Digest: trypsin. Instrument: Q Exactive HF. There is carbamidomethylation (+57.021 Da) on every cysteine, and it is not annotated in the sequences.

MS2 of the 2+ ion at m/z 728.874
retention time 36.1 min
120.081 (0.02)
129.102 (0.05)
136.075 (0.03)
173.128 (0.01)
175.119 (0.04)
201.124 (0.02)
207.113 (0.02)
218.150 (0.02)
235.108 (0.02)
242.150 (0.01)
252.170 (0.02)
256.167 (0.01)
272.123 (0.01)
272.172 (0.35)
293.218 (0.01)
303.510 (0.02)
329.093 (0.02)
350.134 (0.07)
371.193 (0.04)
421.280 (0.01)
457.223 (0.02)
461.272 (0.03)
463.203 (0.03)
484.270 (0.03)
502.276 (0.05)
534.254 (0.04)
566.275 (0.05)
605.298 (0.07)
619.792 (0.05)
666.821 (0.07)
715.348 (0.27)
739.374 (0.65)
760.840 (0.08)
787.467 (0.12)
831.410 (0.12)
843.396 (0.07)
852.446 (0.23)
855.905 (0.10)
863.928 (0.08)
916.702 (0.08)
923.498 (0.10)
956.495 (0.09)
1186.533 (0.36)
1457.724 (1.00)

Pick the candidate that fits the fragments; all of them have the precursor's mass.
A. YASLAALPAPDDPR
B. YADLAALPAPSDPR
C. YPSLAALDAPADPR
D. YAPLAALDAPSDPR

Answer: B, YADLAALPAPSDPR. The counts of b and y ions that match are 3 for A, 8 for B, 3 for C and 3 for D.

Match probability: 0.99
Explained peaks:
- 136.075: imm Y
- 175.119: y1+
- 207.113: a2+
- 235.108: b2+
- 256.167: int(LAA)
- 272.172: y2+
- 350.134: b3+
- 371.193: int(ADLA)
- 534.254: b5+
- 605.298: b6+
- 739.374: y7+
- 923.498: y9+